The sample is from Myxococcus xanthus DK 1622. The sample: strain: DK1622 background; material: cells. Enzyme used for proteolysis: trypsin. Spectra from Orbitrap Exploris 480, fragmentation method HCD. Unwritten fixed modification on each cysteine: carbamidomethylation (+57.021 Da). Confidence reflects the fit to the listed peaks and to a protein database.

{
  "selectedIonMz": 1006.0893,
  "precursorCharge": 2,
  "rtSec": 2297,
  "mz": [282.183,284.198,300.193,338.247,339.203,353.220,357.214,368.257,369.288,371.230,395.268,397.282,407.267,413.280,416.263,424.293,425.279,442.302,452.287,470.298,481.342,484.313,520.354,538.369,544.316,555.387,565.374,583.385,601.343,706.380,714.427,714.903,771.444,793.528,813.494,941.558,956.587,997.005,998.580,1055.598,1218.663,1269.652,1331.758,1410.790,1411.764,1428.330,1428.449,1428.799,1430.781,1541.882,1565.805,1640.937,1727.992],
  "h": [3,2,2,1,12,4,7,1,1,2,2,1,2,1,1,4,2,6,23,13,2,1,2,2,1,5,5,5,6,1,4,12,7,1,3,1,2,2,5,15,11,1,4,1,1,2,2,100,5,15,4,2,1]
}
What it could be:
- LGISVLPLYGGQVIGQQLR (prob. 99%)
Modified residues: none | Molecular formula: C92H155N25O25 | Error: +0.7 ppm | Bonds covered: 14 of 18 | Protein match: DEAD-box ATP-dependent RNA helicase RhpA (deaD, Q1D5I0) | Organism: Myxococcus xanthus | Residues whose order the peaks leave open: L1-I3, Q17-R19
Assigned peaks:
mz,ion
282.183,int ISV-H2O
284.198,b3
300.193,int ISV
353.220,b4-H2O
357.214,int GISV
371.230,b4
413.280,int ISVL
416.263,y3
442.302,a5
452.287,b5-H2O
470.298,b5
544.316,y4
555.387,a6
565.374,b6-H2O
583.385,b6
601.343,y5
714.427,y6
714.903,y13++
771.444,y14++
793.528,b8
813.494,y7
941.558,y8
956.587,b9
998.580,y9
1055.598,y10
1218.663,y11
1331.758,y12
1411.764,y13-NH3
1428.799,y13
1541.882,y14
1640.937,y15
1727.992,y16